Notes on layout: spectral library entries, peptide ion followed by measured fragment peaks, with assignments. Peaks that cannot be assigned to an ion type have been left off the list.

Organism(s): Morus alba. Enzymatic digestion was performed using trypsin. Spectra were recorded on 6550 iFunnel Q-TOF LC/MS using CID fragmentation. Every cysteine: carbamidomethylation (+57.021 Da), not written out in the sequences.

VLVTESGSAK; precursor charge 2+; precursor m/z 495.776
72.080 = 407 Imm-V
84.079 = 115 Imm-K-NH3
86.095 = 312 Imm-L/I
147.111 = 146 y1
185.164 = 1000 a2
201.122 = 89 y2-NH3
213.157 = 777 b2
218.147 = 48 y2
305.178 = 56 y3
312.222 = 115 b3
389.697 = 171 y8++
413.271 = 87 b4
446.241 = 69 y9++
578.268 = 274 y6
679.320 = 782 y7
778.390 = 788 y8
891.474 = 135 y9
Probability correct: 0.99